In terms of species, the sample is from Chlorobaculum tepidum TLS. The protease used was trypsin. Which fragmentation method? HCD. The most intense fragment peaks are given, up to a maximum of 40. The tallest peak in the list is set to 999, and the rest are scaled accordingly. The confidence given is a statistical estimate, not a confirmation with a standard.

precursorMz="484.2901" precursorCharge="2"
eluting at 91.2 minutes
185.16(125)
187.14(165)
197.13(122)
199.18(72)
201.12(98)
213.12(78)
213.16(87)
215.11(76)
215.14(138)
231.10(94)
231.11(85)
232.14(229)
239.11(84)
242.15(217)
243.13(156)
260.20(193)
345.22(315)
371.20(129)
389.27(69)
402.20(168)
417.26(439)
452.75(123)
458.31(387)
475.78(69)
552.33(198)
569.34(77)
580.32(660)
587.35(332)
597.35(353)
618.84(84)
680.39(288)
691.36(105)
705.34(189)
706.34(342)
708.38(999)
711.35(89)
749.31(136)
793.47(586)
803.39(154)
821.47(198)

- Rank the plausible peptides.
  RFIYQIK 90%

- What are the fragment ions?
  260.20 y2
417.26 b3
580.32 b4
708.38 b5
821.47 b6
691.36 b5-NH3
389.27 a3
552.33 a4
680.39 a5
793.47 a6
475.78 p-NH3++

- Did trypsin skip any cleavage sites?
  1, C-terminal to R1.

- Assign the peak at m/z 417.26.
  Peak at m/z 417.26, assigned b3: the first 3 residues (RFI), charge 1+.